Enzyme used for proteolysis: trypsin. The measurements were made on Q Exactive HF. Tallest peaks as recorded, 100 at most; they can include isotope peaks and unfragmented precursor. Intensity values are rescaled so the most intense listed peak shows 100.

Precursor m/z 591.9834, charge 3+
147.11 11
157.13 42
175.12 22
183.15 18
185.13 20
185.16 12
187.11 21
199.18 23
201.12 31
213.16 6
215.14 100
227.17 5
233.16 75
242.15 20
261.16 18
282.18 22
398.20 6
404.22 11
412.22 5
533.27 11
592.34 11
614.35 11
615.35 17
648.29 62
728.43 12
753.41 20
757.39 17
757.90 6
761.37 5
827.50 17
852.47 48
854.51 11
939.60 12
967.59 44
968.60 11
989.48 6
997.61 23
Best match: FLPDKAIDLIDEAASR (prob. 90%)
Mods: none; Elemental formula: C79H128N20O26; Calculated mass: 1772.9309 Da; Share of listed intensity explained: 29%; Bond coverage: 7 of 15; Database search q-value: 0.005; Neutral mass: 1772.928 Da; Order not fixed by the main ion series: F1-L2, P3-I7, D8-L9, A13-S15
Matched peaks: 233.16 [a2], 648.29 [y6], 175.12 [y1], 261.16 [b2], 757.39 [y14^2], 533.27 [y5], 404.22 [y4], 989.48 [y9], 757.90 [y14^2 M+1], 412.22 [internal PDKA], 761.37 [y7]